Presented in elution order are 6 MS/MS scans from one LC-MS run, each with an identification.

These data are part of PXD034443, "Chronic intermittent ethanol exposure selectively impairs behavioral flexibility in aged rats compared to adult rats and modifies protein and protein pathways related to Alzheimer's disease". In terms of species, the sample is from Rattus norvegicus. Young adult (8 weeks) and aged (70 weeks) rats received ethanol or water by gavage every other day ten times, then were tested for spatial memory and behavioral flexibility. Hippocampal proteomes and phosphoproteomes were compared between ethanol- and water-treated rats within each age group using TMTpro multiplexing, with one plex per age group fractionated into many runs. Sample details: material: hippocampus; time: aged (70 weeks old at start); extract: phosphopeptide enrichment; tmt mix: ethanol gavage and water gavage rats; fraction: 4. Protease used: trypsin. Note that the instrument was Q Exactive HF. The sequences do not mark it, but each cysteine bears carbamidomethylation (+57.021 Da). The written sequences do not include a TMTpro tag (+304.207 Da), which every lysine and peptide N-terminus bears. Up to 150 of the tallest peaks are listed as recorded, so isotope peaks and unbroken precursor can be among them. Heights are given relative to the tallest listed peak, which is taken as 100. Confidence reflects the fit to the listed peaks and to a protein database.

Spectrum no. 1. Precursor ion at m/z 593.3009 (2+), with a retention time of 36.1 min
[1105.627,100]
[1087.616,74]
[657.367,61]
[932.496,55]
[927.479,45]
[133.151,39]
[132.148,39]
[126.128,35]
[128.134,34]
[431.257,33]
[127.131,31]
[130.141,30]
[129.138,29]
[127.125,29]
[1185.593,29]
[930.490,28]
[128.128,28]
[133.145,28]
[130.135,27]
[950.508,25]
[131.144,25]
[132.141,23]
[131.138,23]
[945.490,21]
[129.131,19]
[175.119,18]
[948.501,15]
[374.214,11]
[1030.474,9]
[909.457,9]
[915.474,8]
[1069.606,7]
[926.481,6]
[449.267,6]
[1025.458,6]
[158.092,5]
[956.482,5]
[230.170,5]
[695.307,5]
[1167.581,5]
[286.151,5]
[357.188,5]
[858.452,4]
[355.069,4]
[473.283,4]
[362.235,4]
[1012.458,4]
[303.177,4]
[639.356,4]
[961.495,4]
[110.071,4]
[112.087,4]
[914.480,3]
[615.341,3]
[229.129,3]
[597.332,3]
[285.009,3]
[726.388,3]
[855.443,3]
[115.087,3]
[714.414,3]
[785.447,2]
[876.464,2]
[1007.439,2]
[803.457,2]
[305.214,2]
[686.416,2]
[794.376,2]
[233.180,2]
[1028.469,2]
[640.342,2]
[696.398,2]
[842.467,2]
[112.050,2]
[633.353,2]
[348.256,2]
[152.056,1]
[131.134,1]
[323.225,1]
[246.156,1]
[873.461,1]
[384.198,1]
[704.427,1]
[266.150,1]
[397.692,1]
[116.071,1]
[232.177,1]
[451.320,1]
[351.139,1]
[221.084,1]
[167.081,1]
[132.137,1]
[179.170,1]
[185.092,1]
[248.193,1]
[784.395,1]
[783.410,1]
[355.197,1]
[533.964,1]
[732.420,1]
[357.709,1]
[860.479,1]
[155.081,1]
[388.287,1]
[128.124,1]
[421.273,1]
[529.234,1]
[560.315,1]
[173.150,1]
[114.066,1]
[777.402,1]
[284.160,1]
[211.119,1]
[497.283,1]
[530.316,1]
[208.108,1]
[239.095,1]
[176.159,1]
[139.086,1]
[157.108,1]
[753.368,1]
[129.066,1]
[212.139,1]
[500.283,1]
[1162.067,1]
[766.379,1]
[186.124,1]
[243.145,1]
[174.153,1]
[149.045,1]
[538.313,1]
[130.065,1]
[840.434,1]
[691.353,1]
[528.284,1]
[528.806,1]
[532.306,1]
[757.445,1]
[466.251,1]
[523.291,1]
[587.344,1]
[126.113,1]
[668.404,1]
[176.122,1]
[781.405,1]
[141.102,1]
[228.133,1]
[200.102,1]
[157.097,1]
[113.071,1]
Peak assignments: 175.119 is y1 +R | 246.156 is y2 +A | 303.177 is y3 +G | 374.214 is y4 +A | 473.283 is y5 +V | 560.315 is y6 +S | 657.367 is y7 +P | 362.235 is b1 +G | 529.234 is b2 +S(ph) | 157.108 is y1-H2O | 158.092 is y1-NH3 | 229.129 is y2-NH3 | 286.151 is y3-NH3 | 357.188 is y4-NH3 | 639.356 is y7-H2O | 640.342 is y7-NH3 | 726.388 is y8-H3PO4 | 431.257 is b2-H3PO4 | 615.341 is b4-H3PO4 | 695.307 is b4-H2O | 714.414 is b5-H3PO4 | 794.376 is b5-H2O | 785.447 is b6-H3PO4 | 842.467 is b7-H3PO4 | 1185.593 is p | 200.102 is int(AGA) | 228.133 is int(VAG) | 266.150 is int(PSV-H2O) | 284.160 is int(PSV) | 355.197 is int(PSVA) | 112.087 is Imm-R-NH3 | 305.214 is whole tag | 126.128 is reporter | 127.125 is reporter | 127.131 is reporter | 128.124 is reporter | 128.128 is reporter | 128.134 is reporter | 129.131 is reporter | 129.138 is reporter | 130.135 is reporter | 130.141 is reporter | 131.134 is reporter | 131.138 is reporter | 131.144 is reporter | 132.137 is reporter | 132.141 is reporter | 132.148 is reporter | 133.145 is reporter | 133.151 is reporter | 176.122 is y1 isotope
Rank 1: GS(ph)PSVAGAR
How sure: 99%
PTMs: phosphorylation on S2
Calculated monoisotopic mass: 1184.5875 Da
Explained intensity: 55%
From protein: MAP6 domain containing 1 (Map6d1, A0ABK0L8G5)

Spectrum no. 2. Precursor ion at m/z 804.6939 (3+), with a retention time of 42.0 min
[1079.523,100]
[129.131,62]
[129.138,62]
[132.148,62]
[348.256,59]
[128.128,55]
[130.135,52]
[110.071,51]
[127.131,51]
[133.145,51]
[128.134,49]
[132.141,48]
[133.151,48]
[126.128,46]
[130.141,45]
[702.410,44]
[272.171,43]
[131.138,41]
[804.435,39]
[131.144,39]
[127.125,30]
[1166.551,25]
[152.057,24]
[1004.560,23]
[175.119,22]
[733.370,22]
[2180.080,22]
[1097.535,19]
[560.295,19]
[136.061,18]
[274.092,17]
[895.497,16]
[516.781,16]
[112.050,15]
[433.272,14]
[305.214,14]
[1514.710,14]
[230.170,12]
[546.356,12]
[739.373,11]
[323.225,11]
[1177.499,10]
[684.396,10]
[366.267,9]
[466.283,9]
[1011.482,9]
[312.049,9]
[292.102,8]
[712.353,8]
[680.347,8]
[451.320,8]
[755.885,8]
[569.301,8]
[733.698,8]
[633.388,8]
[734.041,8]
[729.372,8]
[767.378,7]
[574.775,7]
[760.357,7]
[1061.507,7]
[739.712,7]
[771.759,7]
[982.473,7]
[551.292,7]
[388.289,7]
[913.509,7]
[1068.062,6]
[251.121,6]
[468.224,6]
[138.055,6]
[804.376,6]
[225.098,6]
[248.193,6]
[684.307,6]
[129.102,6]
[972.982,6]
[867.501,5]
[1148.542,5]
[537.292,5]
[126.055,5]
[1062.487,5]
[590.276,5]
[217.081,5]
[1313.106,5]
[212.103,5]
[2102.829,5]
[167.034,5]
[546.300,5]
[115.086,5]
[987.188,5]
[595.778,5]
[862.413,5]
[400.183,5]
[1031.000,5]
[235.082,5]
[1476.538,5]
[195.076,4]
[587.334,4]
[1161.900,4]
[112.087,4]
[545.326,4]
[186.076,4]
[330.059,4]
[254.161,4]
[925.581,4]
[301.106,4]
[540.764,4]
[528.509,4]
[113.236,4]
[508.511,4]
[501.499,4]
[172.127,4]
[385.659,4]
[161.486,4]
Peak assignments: 175.119 is y1 +R | 272.171 is y2 +P | 1177.499 is y10 | 433.272 is b1 +Q | 546.356 is b2 +L | 633.388 is b3 +S | 1011.482 is b6 +S(ph)PN | 1148.542 is b7 +H | 574.775 is b7++ | 254.161 is y2-H2O | 680.347 is y6-H3PO4 | 767.378 is y7-H3PO4 | 982.473 is y9-H3PO4 | 1079.523 is y10-H3PO4 | 1166.551 is y11-H3PO4 | 1514.710 is y14-H3PO4 | 702.410 is b4-H3PO4 | 913.509 is b6-H3PO4 | 569.301 is b8-H3PO4++ | 400.183 is int(SPSQ) | 110.071 is Imm-H | 112.087 is Imm-R-NH3 | 305.214 is whole tag | 126.128 is reporter | 127.125 is reporter | 127.131 is reporter | 128.128 is reporter | 128.134 is reporter | 129.131 is reporter | 129.138 is reporter | 130.135 is reporter | 130.141 is reporter | 131.138 is reporter | 131.144 is reporter | 132.141 is reporter | 132.148 is reporter | 133.145 is reporter | 133.151 is reporter
Rank 1: QLSS(ph)PNHSPSQSPNQS(ph)PR
How sure: 90%
Alternatives: QLSS(ph)PNHSPSQS(ph)PNQSPR (confidence 5%)
The site of the modification is ambiguous.
PTMs: phosphorylation on S4 and phosphorylation on S16
Calculated monoisotopic mass: 2411.0593 Da
Explained intensity: 63%

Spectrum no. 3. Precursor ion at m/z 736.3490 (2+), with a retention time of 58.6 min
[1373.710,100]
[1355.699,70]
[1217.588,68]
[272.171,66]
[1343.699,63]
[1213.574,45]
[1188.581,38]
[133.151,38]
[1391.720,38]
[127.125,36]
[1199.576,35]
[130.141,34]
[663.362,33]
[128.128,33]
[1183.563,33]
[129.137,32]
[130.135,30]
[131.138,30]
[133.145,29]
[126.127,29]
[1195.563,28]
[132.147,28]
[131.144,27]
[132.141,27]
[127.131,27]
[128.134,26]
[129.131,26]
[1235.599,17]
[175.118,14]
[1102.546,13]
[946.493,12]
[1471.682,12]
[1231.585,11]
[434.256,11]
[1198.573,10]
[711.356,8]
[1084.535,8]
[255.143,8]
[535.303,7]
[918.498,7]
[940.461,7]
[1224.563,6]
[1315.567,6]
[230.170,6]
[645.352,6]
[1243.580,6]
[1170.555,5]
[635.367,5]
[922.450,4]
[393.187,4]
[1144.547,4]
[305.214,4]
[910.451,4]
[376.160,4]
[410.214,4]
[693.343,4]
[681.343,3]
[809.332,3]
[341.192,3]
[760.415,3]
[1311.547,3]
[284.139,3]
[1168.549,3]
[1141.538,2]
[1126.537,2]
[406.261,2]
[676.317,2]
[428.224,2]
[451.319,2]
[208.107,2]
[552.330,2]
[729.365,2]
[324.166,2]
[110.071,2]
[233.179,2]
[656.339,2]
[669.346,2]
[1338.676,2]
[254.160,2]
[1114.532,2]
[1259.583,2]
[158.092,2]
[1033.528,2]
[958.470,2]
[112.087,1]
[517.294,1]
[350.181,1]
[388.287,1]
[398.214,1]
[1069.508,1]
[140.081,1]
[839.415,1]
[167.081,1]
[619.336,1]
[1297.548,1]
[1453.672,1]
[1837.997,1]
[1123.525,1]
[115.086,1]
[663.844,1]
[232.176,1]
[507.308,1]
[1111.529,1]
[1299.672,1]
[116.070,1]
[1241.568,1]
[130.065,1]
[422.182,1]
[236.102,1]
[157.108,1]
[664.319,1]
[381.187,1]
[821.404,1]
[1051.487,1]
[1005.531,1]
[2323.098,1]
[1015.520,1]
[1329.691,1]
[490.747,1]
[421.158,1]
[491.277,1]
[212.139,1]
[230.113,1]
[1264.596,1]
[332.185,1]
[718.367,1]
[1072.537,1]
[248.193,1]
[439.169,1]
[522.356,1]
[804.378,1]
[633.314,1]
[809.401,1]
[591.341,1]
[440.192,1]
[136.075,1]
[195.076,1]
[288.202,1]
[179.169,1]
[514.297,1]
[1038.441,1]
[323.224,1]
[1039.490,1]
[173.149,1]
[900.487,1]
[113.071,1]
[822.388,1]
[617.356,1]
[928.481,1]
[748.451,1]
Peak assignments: 175.118 is y1 +R | 272.171 is y2 +P | 439.169 is y3 +S(ph) | 809.332 is y6 +PWS | 1038.441 is y8 +TQ | 434.256 is b1 +E | 535.303 is b2 +T | 663.362 is b3 +Q | 760.415 is b4 +P | 946.493 is b5 +W | 1033.528 is b6 +S | 157.108 is y1-H2O | 158.092 is y1-NH3 | 254.160 is y2-H2O | 255.143 is y2-NH3 | 341.192 is y3-H3PO4 | 421.158 is y3-H2O | 428.224 is y4-H3PO4 | 711.356 is y6-H3PO4 | 839.415 is y7-H3PO4 | 940.461 is y8-H3PO4 | 517.294 is b2-H2O | 645.352 is b3-H2O | 928.481 is b5-H2O | 1015.520 is b6-H2O | 1102.546 is b7-H3PO4 | 406.261 is a1 | 507.308 is a2 | 635.367 is a3 | 918.498 is a5 | 1005.531 is a6 | 1471.682 is p | 112.087 is Imm-R-NH3 | 305.214 is whole tag | 126.127 is reporter | 127.125 is reporter | 127.131 is reporter | 128.128 is reporter | 128.134 is reporter | 129.131 is reporter | 129.137 is reporter | 130.135 is reporter | 130.141 is reporter | 131.138 is reporter | 131.144 is reporter | 132.141 is reporter | 132.147 is reporter | 133.145 is reporter | 133.151 is reporter
Rank 1: ETQPWSS(ph)PR
How sure: 99%
PTMs: phosphorylation on S7
Calculated monoisotopic mass: 1470.6829 Da
Explained intensity: 49%
From protein: Neurofibromin (Nf1, P97526)

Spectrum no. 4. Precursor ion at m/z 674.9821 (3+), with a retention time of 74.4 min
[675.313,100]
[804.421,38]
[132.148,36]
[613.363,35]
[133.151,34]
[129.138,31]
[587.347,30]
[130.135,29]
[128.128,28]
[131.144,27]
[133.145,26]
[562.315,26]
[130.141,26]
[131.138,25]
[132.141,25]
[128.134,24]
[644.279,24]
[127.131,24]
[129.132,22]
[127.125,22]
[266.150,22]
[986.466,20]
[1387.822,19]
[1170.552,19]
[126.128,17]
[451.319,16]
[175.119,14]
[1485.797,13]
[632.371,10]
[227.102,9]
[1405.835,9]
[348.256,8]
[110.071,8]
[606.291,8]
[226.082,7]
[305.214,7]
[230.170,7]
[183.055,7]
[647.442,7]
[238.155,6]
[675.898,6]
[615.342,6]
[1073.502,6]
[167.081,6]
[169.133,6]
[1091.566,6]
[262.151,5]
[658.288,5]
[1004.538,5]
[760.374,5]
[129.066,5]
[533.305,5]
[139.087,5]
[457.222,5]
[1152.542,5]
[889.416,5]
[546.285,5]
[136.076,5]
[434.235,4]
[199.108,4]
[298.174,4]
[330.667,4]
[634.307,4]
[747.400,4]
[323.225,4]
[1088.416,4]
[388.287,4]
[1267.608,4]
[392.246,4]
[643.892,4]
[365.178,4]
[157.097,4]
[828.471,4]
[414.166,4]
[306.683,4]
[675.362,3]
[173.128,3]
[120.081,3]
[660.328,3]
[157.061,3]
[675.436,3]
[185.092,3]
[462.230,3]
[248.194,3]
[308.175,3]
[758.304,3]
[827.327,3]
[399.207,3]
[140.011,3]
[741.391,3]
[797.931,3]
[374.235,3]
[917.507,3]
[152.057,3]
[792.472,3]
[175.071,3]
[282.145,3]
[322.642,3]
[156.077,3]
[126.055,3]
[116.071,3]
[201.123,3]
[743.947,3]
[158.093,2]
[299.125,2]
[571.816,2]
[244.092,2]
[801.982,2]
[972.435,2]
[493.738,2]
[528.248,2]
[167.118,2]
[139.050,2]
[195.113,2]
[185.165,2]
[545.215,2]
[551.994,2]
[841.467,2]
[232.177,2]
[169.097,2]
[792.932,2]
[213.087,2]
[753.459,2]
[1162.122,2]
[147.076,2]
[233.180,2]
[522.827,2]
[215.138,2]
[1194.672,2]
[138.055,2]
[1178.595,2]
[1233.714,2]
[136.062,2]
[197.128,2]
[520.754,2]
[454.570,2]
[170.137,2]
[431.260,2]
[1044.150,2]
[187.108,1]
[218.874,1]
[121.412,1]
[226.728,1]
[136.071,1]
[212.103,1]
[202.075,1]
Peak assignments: 175.119 is y1 +R | 434.235 is y4 +TGT | 533.305 is y5 +V | 632.371 is y6 +V | 747.400 is y7 +D | 804.421 is y8 +G | 917.507 is y9 +L | 1004.538 is y10 +S | 1091.566 is y11 +S | 546.285 is y11++ | 1178.595 is y12 +S | 758.304 is b4 | 158.093 is y1-NH3 | 615.342 is y6-NH3 | 308.175 is y6-NH3++ | 431.260 is b2-H3PO4 | 660.328 is b4-H3PO4 | 827.327 is b5-H2O | 1088.416 is b8-H2O | 305.214 is whole tag | 126.128 is reporter | 127.125 is reporter | 127.131 is reporter | 128.128 is reporter | 128.134 is reporter | 129.132 is reporter | 129.138 is reporter | 130.135 is reporter | 130.141 is reporter | 131.138 is reporter | 131.144 is reporter | 132.141 is reporter | 132.148 is reporter | 133.145 is reporter | 133.151 is reporter
Rank 1: S(ph)GDNSSSSLGDVVTGTR
How sure: 98%
PTMs: phosphorylation on S1
Calculated monoisotopic mass: 2021.9227 Da
Explained intensity: 44%
From protein: Voltage-dependent L-type calcium channel subunit beta-1 (Cacnb1, P54283)

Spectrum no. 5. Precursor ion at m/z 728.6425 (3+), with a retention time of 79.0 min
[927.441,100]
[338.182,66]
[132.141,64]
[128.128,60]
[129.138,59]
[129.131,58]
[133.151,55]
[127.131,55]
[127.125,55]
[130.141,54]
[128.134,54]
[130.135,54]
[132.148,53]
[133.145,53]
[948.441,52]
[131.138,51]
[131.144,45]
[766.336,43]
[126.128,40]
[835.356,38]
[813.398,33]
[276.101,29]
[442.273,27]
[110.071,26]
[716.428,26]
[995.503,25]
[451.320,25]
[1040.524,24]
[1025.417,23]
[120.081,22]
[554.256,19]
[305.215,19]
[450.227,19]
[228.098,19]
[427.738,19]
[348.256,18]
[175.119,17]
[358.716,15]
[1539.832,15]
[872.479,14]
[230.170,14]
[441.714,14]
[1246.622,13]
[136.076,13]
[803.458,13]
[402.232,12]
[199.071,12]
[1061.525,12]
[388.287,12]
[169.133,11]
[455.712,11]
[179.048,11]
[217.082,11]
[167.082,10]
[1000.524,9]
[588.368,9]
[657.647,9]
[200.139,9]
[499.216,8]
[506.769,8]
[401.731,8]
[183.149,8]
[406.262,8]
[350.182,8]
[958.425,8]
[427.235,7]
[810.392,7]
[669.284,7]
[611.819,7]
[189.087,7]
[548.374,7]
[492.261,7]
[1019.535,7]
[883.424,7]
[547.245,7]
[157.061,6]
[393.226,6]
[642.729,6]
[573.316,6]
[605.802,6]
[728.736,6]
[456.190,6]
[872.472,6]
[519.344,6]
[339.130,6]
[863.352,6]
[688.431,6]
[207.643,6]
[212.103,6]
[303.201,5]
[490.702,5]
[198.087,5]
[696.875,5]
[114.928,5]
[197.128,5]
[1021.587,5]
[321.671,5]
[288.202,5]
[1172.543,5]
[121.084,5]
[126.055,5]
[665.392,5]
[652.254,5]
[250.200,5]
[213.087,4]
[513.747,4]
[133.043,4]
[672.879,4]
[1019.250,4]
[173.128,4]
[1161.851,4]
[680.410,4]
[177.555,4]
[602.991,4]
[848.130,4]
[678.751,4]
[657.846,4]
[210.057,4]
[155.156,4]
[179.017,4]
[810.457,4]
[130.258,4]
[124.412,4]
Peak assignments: 175.119 is y1 +R | 338.182 is y2 +Y | 554.256 is y4 +TD | 669.284 is y5 +D | 766.336 is y6 +P | 442.273 is b1 +H | 573.316 is b2 +M | 456.190 is b5++ +S(ph)GN | 1025.417 is b6 +N | 652.254 is y5-NH3 | 835.356 is y7-H3PO4 | 948.441 is y8-H3PO4 | 1061.525 is y9-H3PO4 | 321.671 is b3-H3PO4++ | 350.182 is b4-H3PO4++ | 813.398 is b5-H3PO4 | 927.441 is b6-H3PO4 | 1040.524 is b7-H3PO4 | 189.087 is int(DT-CO) | 199.071 is int(DT-H2O) | 213.087 is int(PD) | 217.082 is int(DT) | 110.071 is Imm-H | 136.076 is Imm-Y | 305.215 is whole tag | 126.128 is reporter | 127.125 is reporter | 127.131 is reporter | 128.128 is reporter | 128.134 is reporter | 129.131 is reporter | 129.138 is reporter | 130.135 is reporter | 130.141 is reporter | 131.138 is reporter | 131.144 is reporter | 132.141 is reporter | 132.148 is reporter | 133.145 is reporter | 133.151 is reporter
Rank 1: HMS(ph)GNNLIS(ph)PDTDYR
How sure: 99%
PTMs: phosphorylation on S3 and phosphorylation on S9
Calculated monoisotopic mass: 2182.9080 Da
Explained intensity: 66%
From protein: Similar to KIAA1128 protein (Predicted), isoform CRA_a (Ccser2, A6K9I4)

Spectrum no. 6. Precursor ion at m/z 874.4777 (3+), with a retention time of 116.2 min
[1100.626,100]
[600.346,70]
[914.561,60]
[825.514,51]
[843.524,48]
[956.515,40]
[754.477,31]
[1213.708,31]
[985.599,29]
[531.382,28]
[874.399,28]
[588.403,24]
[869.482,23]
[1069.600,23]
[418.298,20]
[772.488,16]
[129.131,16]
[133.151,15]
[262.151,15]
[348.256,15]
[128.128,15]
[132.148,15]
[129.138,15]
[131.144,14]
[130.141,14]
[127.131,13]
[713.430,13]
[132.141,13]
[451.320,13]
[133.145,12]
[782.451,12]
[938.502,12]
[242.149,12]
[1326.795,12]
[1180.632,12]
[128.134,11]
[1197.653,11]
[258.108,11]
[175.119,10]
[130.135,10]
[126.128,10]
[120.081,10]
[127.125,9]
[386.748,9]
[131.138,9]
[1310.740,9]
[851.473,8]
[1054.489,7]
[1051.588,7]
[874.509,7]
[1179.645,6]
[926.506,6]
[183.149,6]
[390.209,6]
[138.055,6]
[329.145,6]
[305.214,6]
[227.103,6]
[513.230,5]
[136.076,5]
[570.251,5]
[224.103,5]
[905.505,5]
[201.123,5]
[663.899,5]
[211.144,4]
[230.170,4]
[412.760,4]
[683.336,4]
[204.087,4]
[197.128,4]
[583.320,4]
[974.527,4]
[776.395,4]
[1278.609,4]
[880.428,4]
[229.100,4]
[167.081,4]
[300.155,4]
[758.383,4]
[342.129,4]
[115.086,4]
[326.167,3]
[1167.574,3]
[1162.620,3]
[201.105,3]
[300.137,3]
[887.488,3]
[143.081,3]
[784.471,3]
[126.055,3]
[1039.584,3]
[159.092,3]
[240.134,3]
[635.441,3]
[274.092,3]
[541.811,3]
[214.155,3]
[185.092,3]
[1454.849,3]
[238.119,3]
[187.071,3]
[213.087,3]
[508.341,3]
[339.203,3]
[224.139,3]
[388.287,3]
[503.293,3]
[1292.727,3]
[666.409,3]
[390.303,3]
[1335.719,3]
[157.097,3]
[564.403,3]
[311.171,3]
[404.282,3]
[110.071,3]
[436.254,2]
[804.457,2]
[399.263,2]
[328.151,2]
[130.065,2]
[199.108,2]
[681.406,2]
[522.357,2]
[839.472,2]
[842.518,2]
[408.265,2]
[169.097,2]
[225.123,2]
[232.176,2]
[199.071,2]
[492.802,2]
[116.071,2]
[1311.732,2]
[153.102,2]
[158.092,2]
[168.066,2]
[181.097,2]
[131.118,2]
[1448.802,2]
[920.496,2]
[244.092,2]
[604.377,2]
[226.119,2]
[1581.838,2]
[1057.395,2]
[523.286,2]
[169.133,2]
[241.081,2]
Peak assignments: 175.119 is y1 +R | 262.151 is y2 +S | 390.209 is y3 +Q | 503.293 is y4 +L | 600.346 is y5 +P | 713.430 is y6 +L | 880.428 is y7 +S(ph) | 1054.489 is y9 +SS | 1167.574 is y10 +L | 418.298 is b1 +L | 531.382 is b2 +L | 588.403 is b3 +G | 772.488 is b5 +PS | 843.524 is b6 +A | 914.561 is b7 +A | 985.599 is b8 +A | 1100.626 is b9 +D | 1213.708 is b10 +I | 1326.795 is b11 +L | 1454.849 is b12 +Q | 158.092 is y1-NH3 | 583.320 is y5-NH3 | 782.451 is y7-H3PO4 | 869.482 is y8-H3PO4 | 956.515 is y9-H3PO4 | 1069.600 is y10-H3PO4 | 1197.653 is y11-H3PO4 | 1278.609 is y11-NH3 | 1310.740 is y12-H3PO4 | 754.477 is b5-H2O | 825.514 is b6-H2O | 390.303 is a1 | 115.086 is int(AA-CO) | 143.081 is int(AA) | 157.097 is int(PS-CO) | 167.081 is int(PS-H2O) | 183.149 is int(LP-CO) | 185.092 is int(PS) | 187.071 is int(AD) | 201.123 is int(LS) | 211.144 is int(LP) | 214.155 is int(LQ-CO) | 242.149 is int(LQ) | 258.108 is int(AAD) | 300.155 is int(ADI) | 329.145 is int(AAAD) | 339.203 is int(PLQ) | 513.230 is int(PSAAAD) | 305.214 is whole tag | 126.128 is reporter | 127.125 is reporter | 127.131 is reporter | 128.128 is reporter | 128.134 is reporter | 129.131 is reporter | 129.138 is reporter | 130.135 is reporter | 130.141 is reporter | 131.138 is reporter | 131.144 is reporter | 132.141 is reporter | 132.148 is reporter | 133.145 is reporter | 133.151 is reporter
Rank 1: LLGPSAAADILQLSSS(ph)LPLQSR
How sure: 99%
PTMs: phosphorylation on S16
Calculated monoisotopic mass: 2620.4162 Da
Explained intensity: 74%